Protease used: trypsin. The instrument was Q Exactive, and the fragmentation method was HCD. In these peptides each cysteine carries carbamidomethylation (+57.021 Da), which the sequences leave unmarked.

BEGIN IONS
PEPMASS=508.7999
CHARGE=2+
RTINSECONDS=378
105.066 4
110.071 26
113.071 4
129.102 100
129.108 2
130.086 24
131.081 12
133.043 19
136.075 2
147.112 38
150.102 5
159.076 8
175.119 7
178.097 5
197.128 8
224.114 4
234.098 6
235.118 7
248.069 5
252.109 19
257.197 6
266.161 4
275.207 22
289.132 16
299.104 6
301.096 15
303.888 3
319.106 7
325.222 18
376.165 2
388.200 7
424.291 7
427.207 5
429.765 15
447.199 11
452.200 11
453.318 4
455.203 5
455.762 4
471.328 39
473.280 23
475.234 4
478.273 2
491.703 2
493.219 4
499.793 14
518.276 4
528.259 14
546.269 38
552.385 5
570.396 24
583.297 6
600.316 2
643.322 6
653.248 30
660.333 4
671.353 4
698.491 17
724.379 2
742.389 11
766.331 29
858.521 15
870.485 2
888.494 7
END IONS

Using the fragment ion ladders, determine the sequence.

The precursor at m/z 508.7999 with charge 2+ has a neutral mass of 1015.585 Da.

The y ladder begins at 19.018 (water plus a proton) and is read from the C-terminus:
y1 147.112: +128.094 = K
y2 275.207: +128.095 = K
y4 471.328: +196.121 = a gap consistent with P + V
y5 570.396: +99.068 = V
y6 698.491: +128.095 = K
y7 858.521: +160.030 = C(+57.02)
Mass difference, last y ion to MH+: 158.07 = a gap consistent with A + S, or G + T

b-ion ladder, read starting at the N-terminus, from a single proton (1.007):
b2 159.076: +158.069 = a gap consistent with A + S, or G + T
b3 319.106: +160.030 = C(+57.02)
b4 447.199: +128.093 = K
b5 546.269: +99.070 = V
b6 643.322: +97.053 = P
b7 742.389: +99.067 = V
b8 870.485: +128.096 = K
The whole peptide (MH+ - H2O) lies 128.10 above the last b ion, matching K

Result: [158.069 Da]CKVPVKK, incomplete where a mass is shown.

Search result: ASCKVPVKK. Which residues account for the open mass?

- AS: calculated 158.069, observed 158.069
Peptide mass: 1015.585 Da (calculated).

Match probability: 0.99
What each peak is:
129.10,y1-H2O
471.33,y4
546.27,b5
147.11,y1
130.09,y1-NH3
570.40,y5
473.28,y8^2
275.21,y2
133.04,immonium C(cam)
325.22,int(KVP)
698.49,y6
289.13,int(CK)
429.77,y7^2
301.10,b3-H2O
858.52,y7
499.79,parent-H2O^2
528.26,b5-H2O
131.08,a2
742.39,b7
447.20,b4
159.08,b2
197.13,int(VP)
319.11,b3
388.20,int(CKV)
424.29,int(KVPV)
643.32,b6
257.20,y2-H2O
248.07,int(SC)
453.32,y4-H2O
518.28,a5
475.23,int(SCKV)
870.49,b8
376.17,int(SCK)
724.38,b7-H2O
Probably co-isolated: GGHLCSCAR (2+), giving y1 175.12, b3 252.11, y4 493.22, y5 653.25, y6 766.33